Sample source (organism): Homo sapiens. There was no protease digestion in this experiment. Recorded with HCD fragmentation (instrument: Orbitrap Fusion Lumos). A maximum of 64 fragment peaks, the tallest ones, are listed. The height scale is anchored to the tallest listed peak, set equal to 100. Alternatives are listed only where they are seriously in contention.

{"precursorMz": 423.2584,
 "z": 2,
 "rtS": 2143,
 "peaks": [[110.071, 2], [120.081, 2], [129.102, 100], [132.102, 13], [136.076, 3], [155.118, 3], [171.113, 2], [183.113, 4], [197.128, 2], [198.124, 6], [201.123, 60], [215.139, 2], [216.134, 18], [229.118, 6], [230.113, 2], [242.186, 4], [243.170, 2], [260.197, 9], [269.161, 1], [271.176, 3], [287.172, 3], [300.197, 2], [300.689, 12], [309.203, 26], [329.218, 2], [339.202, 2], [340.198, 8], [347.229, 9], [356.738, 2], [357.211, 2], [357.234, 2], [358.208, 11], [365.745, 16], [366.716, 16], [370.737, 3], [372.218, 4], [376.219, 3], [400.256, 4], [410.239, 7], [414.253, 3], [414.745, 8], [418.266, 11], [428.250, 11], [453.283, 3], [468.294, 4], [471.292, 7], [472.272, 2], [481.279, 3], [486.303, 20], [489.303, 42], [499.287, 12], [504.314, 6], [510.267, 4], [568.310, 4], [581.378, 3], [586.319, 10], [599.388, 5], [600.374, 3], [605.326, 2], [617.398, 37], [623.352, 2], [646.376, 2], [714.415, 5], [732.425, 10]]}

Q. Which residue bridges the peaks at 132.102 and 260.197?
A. A residue mass of 128.095, that of lysine (K), matches the observed gap of 128.095.

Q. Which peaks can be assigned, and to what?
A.
| m/z | ion |
|---|---|
| 132.10 | y1 |
| 260.20 | y2 |
| 347.23 | y3 |
| 418.27 | y4 |
| 489.30 | y5 |
| 617.40 | y6 |
| 309.20 | y6++ |
| 365.75 | y7++ |
| 229.12 | b2 |
| 357.21 | b3 |
| 428.25 | b4 |
| 499.29 | b5 |
| 586.32 | b6 |
| 714.42 | b7 |
| 242.19 | y2-H2O |
| 243.17 | y2-NH3 |
| 400.26 | y4-H2O |
| 471.29 | y5-H2O |
| 472.27 | y5-NH3 |
| 599.39 | y6-H2O |
| 600.37 | y6-NH3 |
| 300.20 | y6-H2O++ |
| 300.69 | y6-NH3++ |
| 356.74 | y7-H2O++ |
| 357.23 | y7-NH3++ |
| 339.20 | b3-H2O |
| 410.24 | b4-H2O |
| 481.28 | b5-H2O |
| 568.31 | b6-H2O |
| 201.12 | a2 |
| 329.22 | a3 |
| 414.25 | prec-H2O++ |
| 414.75 | prec-NH3++ |
| 198.12 | int. SK-H2O |
| 216.13 | int. SK |
| 230.11 | int. AAS |
| 269.16 | int. ASK-H2O |
| 271.18 | int. KAA |
| 287.17 | int. ASK |
| 358.21 | int. KAAS |

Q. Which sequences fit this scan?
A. DLKAASKL (very strong)